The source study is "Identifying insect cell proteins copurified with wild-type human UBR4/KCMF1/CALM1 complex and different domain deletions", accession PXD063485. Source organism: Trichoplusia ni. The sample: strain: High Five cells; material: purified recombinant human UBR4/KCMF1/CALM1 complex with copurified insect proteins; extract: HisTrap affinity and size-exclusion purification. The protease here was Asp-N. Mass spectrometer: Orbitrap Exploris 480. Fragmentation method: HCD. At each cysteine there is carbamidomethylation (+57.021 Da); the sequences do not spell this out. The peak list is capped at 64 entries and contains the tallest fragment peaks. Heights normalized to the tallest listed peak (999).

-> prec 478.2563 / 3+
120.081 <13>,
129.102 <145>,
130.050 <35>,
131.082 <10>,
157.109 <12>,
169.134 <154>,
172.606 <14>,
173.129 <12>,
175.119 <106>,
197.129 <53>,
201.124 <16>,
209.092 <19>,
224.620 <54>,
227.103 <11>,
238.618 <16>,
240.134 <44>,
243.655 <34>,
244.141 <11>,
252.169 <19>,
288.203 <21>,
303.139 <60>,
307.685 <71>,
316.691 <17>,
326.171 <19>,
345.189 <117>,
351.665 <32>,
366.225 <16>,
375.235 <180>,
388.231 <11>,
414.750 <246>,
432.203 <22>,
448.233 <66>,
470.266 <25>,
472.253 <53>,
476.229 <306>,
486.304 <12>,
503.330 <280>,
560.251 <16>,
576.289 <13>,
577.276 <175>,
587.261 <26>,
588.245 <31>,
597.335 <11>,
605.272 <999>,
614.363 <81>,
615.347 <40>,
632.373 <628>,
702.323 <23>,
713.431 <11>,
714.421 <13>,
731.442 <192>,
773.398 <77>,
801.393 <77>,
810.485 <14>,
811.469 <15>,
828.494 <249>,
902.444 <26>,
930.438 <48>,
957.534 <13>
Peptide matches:
  RSTMEPVEKSLR, probability 99%
Elemental formula: C59H105N19O20S; Monoisotopic mass: 1431.7504 Da; Explained intensity: 92%; Bonds covered: 10 of 11; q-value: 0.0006; Termini: one end was not made by the enzyme
Peak assignments:
120.081 <13> (n/a),
129.102 <145> (n/a),
130.050 <35> (n/a),
131.082 <10> (n/a),
157.109 <12> (y1-H2O),
169.134 <154> (int(PV-CO)),
172.606 <14> (n/a),
173.129 <12> (int(SL-CO)),
175.119 <106> (y1),
197.129 <53> (int(PV)),
201.124 <16> (int(SL)),
209.092 <19> (int(EP-H2O)),
224.620 <54> (n/a),
227.103 <11> (int(EP)),
238.618 <16> (b4(2+)),
240.134 <44> (n/a),
243.655 <34> (y4-NH3(2+)),
244.141 <11> (b2),
252.169 <19> (y4(2+)),
288.203 <21> (y2),
303.139 <60> (b5(2+)),
307.685 <71> (y5-H2O(2+)),
316.691 <17> (y5(2+)),
326.171 <19> (int(EPV)),
345.189 <117> (b3),
351.665 <32> (b6(2+)),
366.225 <16> (y6(2+)),
375.235 <180> (y3),
388.231 <11> (n/a),
414.750 <246> (y7(2+)),
432.203 <22> (n/a),
448.233 <66> (a4),
470.266 <25> (y8-H2O(2+)),
472.253 <53> (parent-H2O(3+)),
476.229 <306> (b4),
486.304 <12> (y4-NH3),
503.330 <280> (y4),
560.251 <16> (n/a),
576.289 <13> (n/a),
577.276 <175> (a5),
587.261 <26> (b5-H2O),
588.245 <31> (b5-NH3),
597.335 <11> (n/a),
605.272 <999> (b5),
614.363 <81> (y5-H2O),
615.347 <40> (y5-NH3),
632.373 <628> (y5),
702.323 <23> (b6),
713.431 <11> (y6-H2O),
714.421 <13> (y6-NH3),
731.442 <192> (y6),
773.398 <77> (a7),
801.393 <77> (b7),
810.485 <14> (y7-H2O),
811.469 <15> (y7-NH3),
828.494 <249> (y7),
902.444 <26> (a8),
930.438 <48> (b8),
957.534 <13> (y8)